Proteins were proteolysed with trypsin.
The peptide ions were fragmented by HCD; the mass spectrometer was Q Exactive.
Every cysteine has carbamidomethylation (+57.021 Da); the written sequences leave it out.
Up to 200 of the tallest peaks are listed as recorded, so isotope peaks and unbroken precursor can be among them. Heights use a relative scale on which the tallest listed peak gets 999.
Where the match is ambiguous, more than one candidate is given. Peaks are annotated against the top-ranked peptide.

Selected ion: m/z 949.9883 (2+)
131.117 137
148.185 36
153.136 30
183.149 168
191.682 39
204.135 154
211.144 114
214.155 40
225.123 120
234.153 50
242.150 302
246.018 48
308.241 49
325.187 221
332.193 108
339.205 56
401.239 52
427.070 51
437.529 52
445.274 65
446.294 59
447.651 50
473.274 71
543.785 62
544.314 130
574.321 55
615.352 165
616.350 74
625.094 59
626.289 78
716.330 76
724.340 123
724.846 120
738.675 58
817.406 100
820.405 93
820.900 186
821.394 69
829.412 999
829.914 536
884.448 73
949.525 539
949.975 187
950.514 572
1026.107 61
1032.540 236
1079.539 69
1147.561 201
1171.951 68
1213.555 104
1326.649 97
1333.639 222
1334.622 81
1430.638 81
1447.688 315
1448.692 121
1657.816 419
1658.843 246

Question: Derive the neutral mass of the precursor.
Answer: Computed: 1897.962 Da. Method: (m/z − 1.00728) × 2.

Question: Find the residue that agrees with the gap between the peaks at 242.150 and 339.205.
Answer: The gap equals 97.055 and corresponds to proline (P), which has a residue mass of 97.053.

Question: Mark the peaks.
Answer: 204.135 [y2], 332.193 [y3], 445.274 [y4], 574.321 [y5], 817.406 [y7], 1032.540 [y9], 1147.561 [y10], 1333.639 [y11], 1447.688 [y12], 724.340 [y12^2], 1657.816 [y14], 829.412 [y14^2], 242.150 [b2], 339.205 [b3], 820.405 [y14-18^2], 820.900 [y14-17^2], 884.448 [y15-18^2], 225.123 [b2-17], 214.155 [a2], 183.149 [PI-28 internal], 211.144 [PI internal], 325.187 [PIN internal], 724.846 [y12^2+i], 821.394 [y14-17^2+i], 829.914 [y14^2+i], 1448.692 [y12+i]

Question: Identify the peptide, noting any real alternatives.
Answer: LQPINWDSKDQELQGK
Conf.: almost certain
Could also be: none

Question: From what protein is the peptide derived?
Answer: ABC transporter, substrate-binding protein, family 3 (ANACAC_00134, B0M9G6, Anaerostipes caccae), residues 86 to 101.

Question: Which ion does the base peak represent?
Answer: m/z 829.412 is y14^2: the last 14 residues (PINWDSKDQELQGK), charge 2+.

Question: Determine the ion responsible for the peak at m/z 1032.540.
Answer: The signal at m/z 1032.540 corresponds to y9, namely the last 9 residues (SKDQELQGK), charge 1+.